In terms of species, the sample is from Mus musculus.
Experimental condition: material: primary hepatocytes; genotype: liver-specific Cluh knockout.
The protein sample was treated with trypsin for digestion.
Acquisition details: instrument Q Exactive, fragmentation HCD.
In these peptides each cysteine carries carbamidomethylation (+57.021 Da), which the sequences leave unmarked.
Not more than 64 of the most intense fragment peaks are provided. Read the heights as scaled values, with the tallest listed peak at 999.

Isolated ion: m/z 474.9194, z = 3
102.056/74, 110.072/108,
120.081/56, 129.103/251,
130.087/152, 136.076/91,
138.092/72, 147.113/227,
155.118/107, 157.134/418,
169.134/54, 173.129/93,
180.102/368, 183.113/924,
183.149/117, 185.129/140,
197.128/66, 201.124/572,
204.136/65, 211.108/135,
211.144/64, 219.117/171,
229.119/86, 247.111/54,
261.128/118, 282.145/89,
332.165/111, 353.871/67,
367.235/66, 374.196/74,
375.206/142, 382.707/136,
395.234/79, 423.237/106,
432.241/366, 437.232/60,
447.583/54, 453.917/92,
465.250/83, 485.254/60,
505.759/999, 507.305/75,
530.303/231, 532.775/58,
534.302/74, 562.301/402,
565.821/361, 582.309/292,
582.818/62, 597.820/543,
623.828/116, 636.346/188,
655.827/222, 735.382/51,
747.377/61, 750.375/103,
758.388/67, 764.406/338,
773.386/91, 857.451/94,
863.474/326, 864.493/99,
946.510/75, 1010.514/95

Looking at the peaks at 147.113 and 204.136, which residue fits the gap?
Subtraction gives 57.023, which matches the residue mass of glycine (G) (57.021).

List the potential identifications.
#1 EVALM(+15.99)VQERFGK | near certain, 99%

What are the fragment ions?
* 147.113 = y_1
* 204.136 = y_2
* 507.305 = y_4
* 636.346 = y_5
* 764.406 = y_6
* 382.707 = y_6^2
* 863.474 = y_7
* 432.241 = y_7^2
* 1010.514 = y_8
* 505.759 = y_8^2
* 562.301 = y_9^2
* 375.206 = y_9^3
* 597.820 = y_10^2
* 229.119 = b_2
* 129.103 = y_1-H2O
* 130.087 = y_1-NH3
* 747.377 = y_6-NH3
* 374.196 = y_6-NH3^2
* 423.237 = y_7-H2O^2
* 946.510 = y_8-CH4SO
* 530.303 = y_9-CH4SO^2
* 565.821 = y_10-CH4SO^2
* 211.108 = b_2-H2O
* 282.145 = b_3-H2O
* 395.234 = b_4-H2O
* 102.056 = a_1
* 201.124 = a_2
* 157.134 = int(AL-CO)
* 185.129 = int(AL)
* 219.117 = int(M(+15.99)V-CO)
* 247.111 = int(M(+15.99)V)
* 261.128 = int(LM(+15.99))
* 332.165 = int(ALM(+15.99))
* 120.081 = immonium F